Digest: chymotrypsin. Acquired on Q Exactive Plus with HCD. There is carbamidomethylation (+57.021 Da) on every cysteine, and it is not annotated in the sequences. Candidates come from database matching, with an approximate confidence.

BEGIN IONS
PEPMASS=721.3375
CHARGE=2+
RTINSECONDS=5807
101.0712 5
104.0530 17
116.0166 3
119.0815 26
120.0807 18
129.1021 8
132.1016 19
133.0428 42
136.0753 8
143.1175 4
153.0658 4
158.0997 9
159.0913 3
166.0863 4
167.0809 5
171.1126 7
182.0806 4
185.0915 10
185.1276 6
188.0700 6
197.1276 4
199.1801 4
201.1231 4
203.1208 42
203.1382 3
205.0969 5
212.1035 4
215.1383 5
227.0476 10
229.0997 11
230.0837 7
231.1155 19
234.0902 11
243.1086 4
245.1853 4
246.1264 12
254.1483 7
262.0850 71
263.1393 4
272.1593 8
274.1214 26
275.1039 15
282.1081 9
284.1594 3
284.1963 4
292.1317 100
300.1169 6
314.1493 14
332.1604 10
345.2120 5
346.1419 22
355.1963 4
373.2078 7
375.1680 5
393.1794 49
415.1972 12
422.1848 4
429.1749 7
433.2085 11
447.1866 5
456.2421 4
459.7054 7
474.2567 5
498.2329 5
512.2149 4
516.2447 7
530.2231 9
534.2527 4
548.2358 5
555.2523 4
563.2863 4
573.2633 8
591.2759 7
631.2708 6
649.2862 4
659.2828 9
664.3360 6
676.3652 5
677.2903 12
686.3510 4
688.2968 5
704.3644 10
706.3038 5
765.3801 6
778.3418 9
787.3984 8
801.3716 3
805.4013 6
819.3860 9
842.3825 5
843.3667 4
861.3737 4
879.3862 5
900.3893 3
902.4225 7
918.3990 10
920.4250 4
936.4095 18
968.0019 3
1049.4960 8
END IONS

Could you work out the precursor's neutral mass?
Subtract 1.00728 from the m/z and multiply the result by 2: 1440.660 Da.

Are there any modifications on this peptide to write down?
Nope.

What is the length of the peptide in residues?
13 residues in total.

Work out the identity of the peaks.
104.05 = M immonium | 120.08 = F immonium | 132.10 = y1 | 133.04 = C(cam) immonium | 203.12 = a2 | 231.12 = b2 | 254.15 = int. TGI-H2O | 272.16 = int. TGI | 274.12 = y2-H2O | 282.11 = int. DPS-H2O | 292.13 = y2 | 300.12 = int. DPS | 314.15 = int. PSF-H2O | 332.16 = int. PSF | 346.14 = b3 | 373.21 = int. TTGI | 375.17 = y3-H2O | 393.18 = y3 | 433.21 = int. PSFT | 447.19 = int. DPSF | 512.21 = b5-H2O | 530.22 = b5 | 534.25 = int. PSFTT | 563.29 = y5 | 591.28 = int. PSFTTG | 659.28 = b6-H2O | 664.34 = y6 | 677.29 = b6 | 765.38 = y7 | 778.34 = b7 | 861.37 = b8-H2O | 879.39 = b8 | 918.40 = b9-H2O | 936.41 = b9 | 1049.50 = b10

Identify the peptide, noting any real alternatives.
{"MVDPSFTTGITCL": 0.99}

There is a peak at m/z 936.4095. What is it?
Ion b9 is the peak at m/z 936.4095: the first 9 residues (MVDPSFTTG), charge 1+.

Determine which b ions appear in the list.
b2, b3, b5, b6, b7, b8, b9 and b10.

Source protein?
NAD(P) transhydrogenase, mitochondrial (NNT, Q13423), residues 796 to 808.

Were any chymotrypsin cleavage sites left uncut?
1 missed: after F6.